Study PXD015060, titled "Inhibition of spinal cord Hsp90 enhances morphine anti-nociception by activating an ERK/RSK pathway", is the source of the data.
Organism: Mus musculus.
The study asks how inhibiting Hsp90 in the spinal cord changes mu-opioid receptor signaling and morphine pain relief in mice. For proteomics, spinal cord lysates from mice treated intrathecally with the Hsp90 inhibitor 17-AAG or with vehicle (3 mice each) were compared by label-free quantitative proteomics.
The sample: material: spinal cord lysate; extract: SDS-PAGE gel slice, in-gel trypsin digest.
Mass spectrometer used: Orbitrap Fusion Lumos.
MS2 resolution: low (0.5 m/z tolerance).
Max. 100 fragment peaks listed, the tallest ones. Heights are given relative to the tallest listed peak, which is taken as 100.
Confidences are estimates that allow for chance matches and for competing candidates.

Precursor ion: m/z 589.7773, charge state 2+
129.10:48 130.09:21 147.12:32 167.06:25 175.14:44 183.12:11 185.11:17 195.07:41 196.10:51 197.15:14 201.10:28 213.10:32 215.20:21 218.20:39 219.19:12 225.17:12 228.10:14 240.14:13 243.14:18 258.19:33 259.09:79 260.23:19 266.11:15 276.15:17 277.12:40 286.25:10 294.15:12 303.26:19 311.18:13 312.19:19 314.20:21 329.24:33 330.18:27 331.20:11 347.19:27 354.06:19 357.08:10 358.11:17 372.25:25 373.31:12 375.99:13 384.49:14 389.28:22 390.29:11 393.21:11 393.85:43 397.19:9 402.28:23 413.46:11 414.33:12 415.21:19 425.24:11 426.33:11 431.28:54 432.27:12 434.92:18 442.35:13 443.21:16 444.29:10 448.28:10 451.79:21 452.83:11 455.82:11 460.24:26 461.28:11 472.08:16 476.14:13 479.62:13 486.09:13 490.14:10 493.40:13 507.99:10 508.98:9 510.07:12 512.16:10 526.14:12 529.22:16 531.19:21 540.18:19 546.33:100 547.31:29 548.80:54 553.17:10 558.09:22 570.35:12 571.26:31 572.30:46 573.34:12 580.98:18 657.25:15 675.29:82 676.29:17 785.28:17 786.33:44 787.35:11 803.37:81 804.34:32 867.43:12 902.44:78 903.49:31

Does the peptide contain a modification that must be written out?
Yes. Present: oxidation on M2.

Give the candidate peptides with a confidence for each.
EM(+15.99)VQEDQKR 99%

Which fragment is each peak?
y4 546.33
y5 675.29
y6 803.37
b2-H2O 259.09
y7 902.44
y3 431.28
y1 175.14
b2 277.12
y6 isotope 804.34
y7 isotope 903.49
y4 isotope 547.31
y2 303.26
parent-H2O++ 580.98
y5 isotope 676.29
b3-H2O 358.11
y3 isotope 432.27